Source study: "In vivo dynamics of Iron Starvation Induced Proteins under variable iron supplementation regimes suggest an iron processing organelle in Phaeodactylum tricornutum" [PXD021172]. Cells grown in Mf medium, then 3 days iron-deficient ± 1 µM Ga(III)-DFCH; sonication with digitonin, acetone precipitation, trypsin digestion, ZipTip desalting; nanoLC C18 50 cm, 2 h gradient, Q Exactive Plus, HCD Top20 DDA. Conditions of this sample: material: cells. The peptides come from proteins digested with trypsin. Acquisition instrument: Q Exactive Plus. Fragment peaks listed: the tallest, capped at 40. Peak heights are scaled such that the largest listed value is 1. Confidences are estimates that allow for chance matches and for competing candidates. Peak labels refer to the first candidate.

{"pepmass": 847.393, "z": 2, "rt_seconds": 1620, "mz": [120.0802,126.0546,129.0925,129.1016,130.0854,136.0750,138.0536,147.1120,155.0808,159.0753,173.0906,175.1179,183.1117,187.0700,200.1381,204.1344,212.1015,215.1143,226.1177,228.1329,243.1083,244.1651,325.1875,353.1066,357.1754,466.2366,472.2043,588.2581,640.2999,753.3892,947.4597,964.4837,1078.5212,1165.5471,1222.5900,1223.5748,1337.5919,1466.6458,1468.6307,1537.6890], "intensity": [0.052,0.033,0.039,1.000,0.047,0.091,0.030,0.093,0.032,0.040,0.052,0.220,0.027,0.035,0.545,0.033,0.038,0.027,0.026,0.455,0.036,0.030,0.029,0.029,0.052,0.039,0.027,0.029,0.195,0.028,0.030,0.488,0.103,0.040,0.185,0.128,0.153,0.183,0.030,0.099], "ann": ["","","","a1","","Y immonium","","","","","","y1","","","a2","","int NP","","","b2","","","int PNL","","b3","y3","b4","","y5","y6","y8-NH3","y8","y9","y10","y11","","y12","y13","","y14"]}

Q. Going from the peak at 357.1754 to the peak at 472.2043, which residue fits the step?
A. The two peaks differ by 115.0289; this matches aspartate (D), residue mass 115.0269.

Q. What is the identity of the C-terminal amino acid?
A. Arginine, i.e. R.

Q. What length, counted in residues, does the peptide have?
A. The peptide is 15 residues long.

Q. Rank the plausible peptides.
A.
1. [+57.0215]-VAEDGSNPNLSSYQR, 85%
2. something unlisted, 15%

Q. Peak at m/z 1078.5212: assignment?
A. The peak at m/z 1078.5212 comes from y9, that is, the last 9 residues (NPNLSSYQR), charge 1+.

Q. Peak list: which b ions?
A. b2, b3 and b4.

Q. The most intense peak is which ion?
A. m/z 129.1016 is assigned as a1, that is, the first residue (V), charge 1+, minus CO.

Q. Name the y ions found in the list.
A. y1, y3, y5, y6, y8, y9, y10, y11, y12, y13 and y14.